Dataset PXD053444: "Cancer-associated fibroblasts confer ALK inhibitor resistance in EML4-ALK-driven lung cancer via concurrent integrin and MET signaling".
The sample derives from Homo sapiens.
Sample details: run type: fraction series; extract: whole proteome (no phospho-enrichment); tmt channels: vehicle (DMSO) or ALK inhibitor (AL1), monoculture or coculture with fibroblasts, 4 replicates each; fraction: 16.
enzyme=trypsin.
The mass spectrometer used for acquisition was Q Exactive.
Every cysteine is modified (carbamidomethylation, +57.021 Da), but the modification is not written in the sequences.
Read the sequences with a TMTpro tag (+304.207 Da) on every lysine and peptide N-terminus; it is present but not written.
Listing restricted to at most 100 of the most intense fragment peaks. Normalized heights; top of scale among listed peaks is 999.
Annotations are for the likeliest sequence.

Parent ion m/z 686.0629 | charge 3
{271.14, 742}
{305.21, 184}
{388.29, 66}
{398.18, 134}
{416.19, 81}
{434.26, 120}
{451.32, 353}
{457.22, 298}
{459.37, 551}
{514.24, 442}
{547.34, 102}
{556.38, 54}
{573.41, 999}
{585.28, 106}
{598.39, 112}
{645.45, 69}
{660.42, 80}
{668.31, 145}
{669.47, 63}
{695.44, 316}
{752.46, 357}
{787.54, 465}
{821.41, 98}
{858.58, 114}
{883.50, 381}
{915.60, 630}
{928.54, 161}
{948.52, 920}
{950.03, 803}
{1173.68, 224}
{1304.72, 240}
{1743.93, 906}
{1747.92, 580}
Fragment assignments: 305.21 (intact tag); 434.26 (b1); 451.32 (y1); 547.34 (b2); 598.39 (y2); 660.42 (b3); 695.44 (y3); 752.46 (y4); 883.50 (y5); 928.54 (b5-NH3); 1173.68 (b7); 1304.72 (b8)
Peptide matches: {"ELIREVEMGPFK": "near certain, 99%"}
Monoisotopic mass: 2055.1684 Da
Mass error: -0.7 ppm
Matched intensity: 24%
Cleavages seen: 8 of 11
Neutral mass: 2055.167 Da